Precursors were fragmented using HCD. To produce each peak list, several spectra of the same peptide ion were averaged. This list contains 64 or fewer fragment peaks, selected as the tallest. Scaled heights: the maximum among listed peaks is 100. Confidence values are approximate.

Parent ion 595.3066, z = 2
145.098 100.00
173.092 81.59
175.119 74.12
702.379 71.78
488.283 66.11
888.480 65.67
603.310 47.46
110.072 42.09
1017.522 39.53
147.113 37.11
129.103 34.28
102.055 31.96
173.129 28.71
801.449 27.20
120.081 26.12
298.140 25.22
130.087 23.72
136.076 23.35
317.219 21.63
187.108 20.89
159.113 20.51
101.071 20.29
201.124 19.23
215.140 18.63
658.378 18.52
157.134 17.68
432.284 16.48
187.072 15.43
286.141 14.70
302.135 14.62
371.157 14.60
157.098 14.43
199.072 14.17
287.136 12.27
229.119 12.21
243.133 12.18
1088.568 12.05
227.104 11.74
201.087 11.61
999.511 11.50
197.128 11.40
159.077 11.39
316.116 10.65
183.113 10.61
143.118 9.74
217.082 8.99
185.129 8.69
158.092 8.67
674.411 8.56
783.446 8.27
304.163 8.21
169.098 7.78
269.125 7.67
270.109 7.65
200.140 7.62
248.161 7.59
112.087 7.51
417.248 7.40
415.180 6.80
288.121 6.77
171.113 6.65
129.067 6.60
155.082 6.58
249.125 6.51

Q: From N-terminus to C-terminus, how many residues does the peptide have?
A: Length: 11 residues.

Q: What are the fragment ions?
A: 175.119 y1; 304.163 y2; 417.248 y3; 488.283 y4; 603.310 y5; 702.379 y6; 801.449 y7; 888.480 y8; 1017.522 y9; 1088.568 y10; 173.092 b2; 302.135 b3; 158.092 y1-NH3; 287.136 y2-NH3; 999.511 y9-H2O; 155.082 b2-H2O; 371.157 b4-H2O; 145.098 a2; 157.134 int(AI-CO); 159.077 int(DA-CO); 159.113 int(SV-CO); 169.098 int(SV-H2O); 185.129 int(AI); 187.072 int(DA); 187.108 int(SV); 199.072 int(ES-H2O); 201.087 int(AE); 215.140 int(IE-CO); 217.082 int(ES); 243.133 int(IE); 270.109 int(AES-H2O); 286.141 int(VDA); 288.121 int(AES); 102.055 Imm-E; 112.087 Imm-R-NH3

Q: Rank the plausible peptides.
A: TAESVVDAIER (prob. 99%)

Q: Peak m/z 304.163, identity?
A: The m/z 304.163 peak is y2, meaning the last 2 residues (ER), charge 1+.

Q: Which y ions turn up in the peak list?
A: y1, y2, y3, y4, y5, y6, y7, y8, y9 and y10.

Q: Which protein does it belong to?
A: Formate-dependent phosphoribosylglycinamide formyltransferase (purT, P33221), residues 370 to 380.

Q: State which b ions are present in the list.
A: b2 and b3.